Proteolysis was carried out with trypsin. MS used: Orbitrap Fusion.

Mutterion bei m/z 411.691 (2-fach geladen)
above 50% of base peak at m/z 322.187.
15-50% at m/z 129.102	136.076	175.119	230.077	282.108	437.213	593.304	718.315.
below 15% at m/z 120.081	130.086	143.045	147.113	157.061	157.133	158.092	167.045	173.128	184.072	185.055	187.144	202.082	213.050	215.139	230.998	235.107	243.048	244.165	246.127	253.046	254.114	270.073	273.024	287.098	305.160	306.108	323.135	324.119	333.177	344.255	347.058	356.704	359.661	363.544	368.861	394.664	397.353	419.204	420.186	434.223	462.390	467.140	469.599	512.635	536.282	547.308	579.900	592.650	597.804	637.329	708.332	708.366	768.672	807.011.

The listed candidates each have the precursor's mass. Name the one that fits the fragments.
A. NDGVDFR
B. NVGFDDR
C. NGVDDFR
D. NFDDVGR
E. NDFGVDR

A, that is, NDGVDFR. Matches (b and y ions) = 8 for A, 2 for B, 4 for C, 2 for D and 4 for E.

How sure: secure
Fragment matches: {"y1": 175.12, "y2": 322.19, "y3": 437.21, "y4": 536.28, "y5": 593.30, "y6": 708.33, "b2": 230.08, "b3": 287.10, "y1-17": 158.09, "y2-17": 305.16, "y3-18": 419.20, "y3-17": 420.19, "b2-17": 213.05, "b3-17": 270.07, "a2": 202.08, "immonium F": 120.08}